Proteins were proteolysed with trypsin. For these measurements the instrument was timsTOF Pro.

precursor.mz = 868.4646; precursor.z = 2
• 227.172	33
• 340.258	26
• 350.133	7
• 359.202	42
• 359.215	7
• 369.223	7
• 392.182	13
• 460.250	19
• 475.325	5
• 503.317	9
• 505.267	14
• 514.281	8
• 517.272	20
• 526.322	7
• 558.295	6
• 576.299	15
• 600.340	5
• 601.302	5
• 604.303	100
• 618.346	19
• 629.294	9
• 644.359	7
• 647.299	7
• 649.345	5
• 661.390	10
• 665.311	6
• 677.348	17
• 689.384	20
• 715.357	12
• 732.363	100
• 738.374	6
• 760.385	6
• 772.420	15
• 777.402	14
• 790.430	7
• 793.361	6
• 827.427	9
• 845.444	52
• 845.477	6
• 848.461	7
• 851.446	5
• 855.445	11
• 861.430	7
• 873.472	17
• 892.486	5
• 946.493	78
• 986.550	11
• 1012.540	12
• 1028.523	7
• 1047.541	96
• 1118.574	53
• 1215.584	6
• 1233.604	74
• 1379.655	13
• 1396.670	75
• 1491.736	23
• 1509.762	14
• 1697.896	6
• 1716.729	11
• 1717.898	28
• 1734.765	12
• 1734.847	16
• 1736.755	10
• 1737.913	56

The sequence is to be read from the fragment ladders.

The precursor sits at m/z 868.4646 with charge 2+, so the neutral mass is 1734.915 Da.

In the y series, reading runs from the C-terminus and begins at water plus a proton (19.018):
y? 359.202: +340.184 = residues left unassigned
y? 460.250: +101.048 = T
y? 517.272: +57.022 = G
y? 604.303: +87.031 = S
y? 732.363: +128.060 = Q
y? 845.444: +113.081 = L/I
y? 946.493: +101.049 = T
y? 1047.541: +101.048 = T
y? 1118.574: +71.033 = A
y? 1233.604: +115.030 = D
y? 1396.670: +163.066 = Y
y? 1509.762: +113.092 = L/I
From the last y ion up to MH+: 226.16 = tentatively L/I + L/I

b series, read from the N-terminus, beginning at a proton (1.007):
b2 227.172: +226.165 = tentatively L/I + L/I
b3 340.258: +113.086 = L/I
b4 503.317: +163.059 = Y
b5 618.346: +115.029 = D
b6 689.384: +71.038 = A
b7 790.430: +101.046 = T

These steps get as far as (226.165 Da)LYDATTLQSGT(340.184 Da), leaving the gaps open. Any L could be I.

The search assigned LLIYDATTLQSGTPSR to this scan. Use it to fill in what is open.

226.165: LL, 226.168 by calculation
340.184: PSR, 340.186 by calculation
Calculated mass 1734.915 Da; observed 1734.915 Da.

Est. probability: 99%
Interpreted peaks: {"y3+": 359.202, "y4+": 460.250, "y5+": 517.272, "y6+": 604.303, "y7+": 732.363, "y8+": 845.444, "y9+": 946.493, "y10+": 1047.541, "y11+": 1118.574, "y12+": 1233.604, "y13+": 1396.670, "y14+": 1509.762, "b2+": 227.172, "b3+": 340.258, "b4+": 503.317, "b5+": 618.346, "b6+": 689.384, "b7+": 790.430, "y8-H2O+": 827.427, "y12-H2O+": 1215.584, "y14-H2O+": 1491.736, "b5-H2O+": 600.340, "b7-H2O+": 772.420, "b8-H2O+": 873.472, "b9-H2O+": 986.550, "a4+": 475.325, "a6+": 661.390, "internal YDA": 350.133, "internal IYD": 392.182, "internal LIYD": 505.267}